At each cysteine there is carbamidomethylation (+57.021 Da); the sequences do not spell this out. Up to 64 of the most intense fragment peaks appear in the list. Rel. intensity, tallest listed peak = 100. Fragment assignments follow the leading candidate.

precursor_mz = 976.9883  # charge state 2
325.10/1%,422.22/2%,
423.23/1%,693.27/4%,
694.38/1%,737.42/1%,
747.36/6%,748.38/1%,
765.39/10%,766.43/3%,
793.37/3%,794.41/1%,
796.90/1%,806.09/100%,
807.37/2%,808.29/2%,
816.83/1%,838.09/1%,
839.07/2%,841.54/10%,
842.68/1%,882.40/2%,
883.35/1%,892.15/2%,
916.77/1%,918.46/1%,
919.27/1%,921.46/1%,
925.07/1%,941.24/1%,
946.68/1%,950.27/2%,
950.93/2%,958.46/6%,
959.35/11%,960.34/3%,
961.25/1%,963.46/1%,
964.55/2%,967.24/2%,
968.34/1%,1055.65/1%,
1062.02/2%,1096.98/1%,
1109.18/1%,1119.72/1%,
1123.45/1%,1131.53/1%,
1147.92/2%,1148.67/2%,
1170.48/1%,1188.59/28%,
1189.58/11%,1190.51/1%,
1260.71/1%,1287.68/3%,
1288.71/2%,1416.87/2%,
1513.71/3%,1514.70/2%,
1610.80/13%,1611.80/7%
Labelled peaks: 693.27 (y6), 694.38 (y6 isotope), 747.36 (b8-H2O), 748.38 (b8-H2O isotope), 765.39 (b8), 766.43 (b8 isotope), 806.09 (y15++), 808.29 (y7), 841.54 (y16++), 892.15 (y17++), 921.46 (y8), 958.46 (b10-NH3), 1188.59 (y11), 1189.58 (y11 isotope), 1260.71 (b13), 1287.68 (y12), 1288.71 (y12 isotope), 1416.87 (b15), 1513.71 (y14), 1514.70 (y14 isotope), 1610.80 (y15), 1611.80 (y15 isotope)
Putative peptide: GLTAPPEVPIGLDGVDCSR, confident
Elemental formula: C83H137N23O29S
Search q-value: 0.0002
Species: Chlamydomonas reinhardtii
Stretches of unproven order: G1-L2, P6-E7, P9-G11, G14-V15, D16-R19

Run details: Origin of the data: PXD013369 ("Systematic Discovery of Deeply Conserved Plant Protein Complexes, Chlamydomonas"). Source organism: Chlamydomonas reinhardtii. Sample conditions: run type: fraction series; strain: UTEX 2337 (cell wall-less); material: whole cells; extract: nuclear extract (CelLytic PN kit); method: size exclusion fractionation (BioSep-SEC-s4000), Orbitrap Fusion; fraction: 14. The peptides result from digestion with trypsin. Fragment tolerance: 0.5 m/z.